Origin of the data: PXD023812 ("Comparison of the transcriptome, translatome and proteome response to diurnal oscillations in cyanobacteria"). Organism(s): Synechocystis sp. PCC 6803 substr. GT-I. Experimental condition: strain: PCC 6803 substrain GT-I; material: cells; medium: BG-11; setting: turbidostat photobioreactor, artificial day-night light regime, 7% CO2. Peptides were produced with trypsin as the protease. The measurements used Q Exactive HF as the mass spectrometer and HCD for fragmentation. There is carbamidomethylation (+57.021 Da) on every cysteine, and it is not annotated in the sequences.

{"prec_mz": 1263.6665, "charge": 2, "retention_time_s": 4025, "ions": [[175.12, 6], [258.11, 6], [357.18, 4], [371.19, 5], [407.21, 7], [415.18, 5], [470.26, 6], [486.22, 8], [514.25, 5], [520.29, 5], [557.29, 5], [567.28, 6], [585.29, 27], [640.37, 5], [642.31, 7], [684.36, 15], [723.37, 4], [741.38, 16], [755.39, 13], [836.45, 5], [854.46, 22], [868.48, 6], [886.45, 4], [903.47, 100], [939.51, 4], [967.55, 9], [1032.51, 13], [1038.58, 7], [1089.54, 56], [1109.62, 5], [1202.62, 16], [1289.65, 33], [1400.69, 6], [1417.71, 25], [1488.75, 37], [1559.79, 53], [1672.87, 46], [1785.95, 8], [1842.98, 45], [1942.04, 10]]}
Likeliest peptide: VDLGEAVGIIAAQSIGEPGTQLTMR - 0.99
Monoisotopic mass: 2525.3159 Da; Share of listed intensity explained: 92%; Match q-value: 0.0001; Taxon: Synechocystis sp.; Precursor neutral mass: 2525.318 Da
Fragment assignments:
175.12 → y1
407.21 → y3
520.29 → y4
903.47 → y8
1032.51 → y9
1089.54 → y10
1202.62 → y11
1289.65 → y12
1417.71 → y13
1488.75 → y14
1559.79 → y15
1672.87 → y16
1785.95 → y17
1842.98 → y18
1942.04 → y19
514.25 → b5
585.29 → b6
684.36 → b7
741.38 → b8
854.46 → b9
967.55 → b10
1038.58 → b11
1109.62 → b12
886.45 → y8-NH3
1400.69 → y13-NH3
567.28 → b6-H2O
723.37 → b8-H2O
836.45 → b9-H2O
557.29 → a6
258.11 → GEA internal
357.18 → GEAV internal
371.19 → LGEA internal
415.18 → DLGE internal